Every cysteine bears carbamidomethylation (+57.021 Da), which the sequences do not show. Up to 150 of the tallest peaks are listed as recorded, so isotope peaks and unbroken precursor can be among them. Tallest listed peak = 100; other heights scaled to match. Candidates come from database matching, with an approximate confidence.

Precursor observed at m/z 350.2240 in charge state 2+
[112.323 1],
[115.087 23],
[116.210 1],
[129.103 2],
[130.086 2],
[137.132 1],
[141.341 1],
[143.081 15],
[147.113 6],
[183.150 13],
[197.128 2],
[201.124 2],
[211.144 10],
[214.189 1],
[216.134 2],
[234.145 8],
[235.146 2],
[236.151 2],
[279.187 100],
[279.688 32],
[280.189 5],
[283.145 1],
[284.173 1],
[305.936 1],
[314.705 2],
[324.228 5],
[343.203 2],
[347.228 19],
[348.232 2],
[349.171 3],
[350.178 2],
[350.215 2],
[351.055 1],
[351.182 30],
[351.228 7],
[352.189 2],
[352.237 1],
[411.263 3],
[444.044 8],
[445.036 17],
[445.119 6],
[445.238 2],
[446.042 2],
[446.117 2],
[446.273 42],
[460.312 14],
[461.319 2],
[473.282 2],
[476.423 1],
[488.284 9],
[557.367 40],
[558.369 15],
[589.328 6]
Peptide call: AAPILSK
Probability correct: 0.99
Mods: none
Elemental formula: C32H58N8O9
Theoretical neutral mass: 698.4327 Da
Mass error: +1.1 ppm
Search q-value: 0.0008
Order not fixed by the main ion series: none
Assignments:
y5^2+	279.19
y5	557.37
y5^2+ M+1	279.69
a2	115.09
y3	347.23
y5 M+1	558.37
b2	143.08
y4	460.31
int(PI-CO)	183.15
int(PI)	211.14
y2	234.15
y1	147.11
int(PIL)	324.23
y5^2+ M+2	280.19
int(PILS)	411.26
y6^2+	314.71
y1-H2O	129.10
y1-NH3	130.09
y4 M+1	461.32
y3 M+1	348.23
int(LS)	201.12
y2-H2O	216.13
y2 M+1	235.15

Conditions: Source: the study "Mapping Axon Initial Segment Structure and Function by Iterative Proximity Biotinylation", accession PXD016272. The sample analysed here came from Rattus norvegicus. Sample details: strain: Sprague-Dawley; material: primary hippocampal neurons; extract: streptavidin pull-down of biotinylated proteins. The protease used was trypsin. Fragmentation mode: HCD.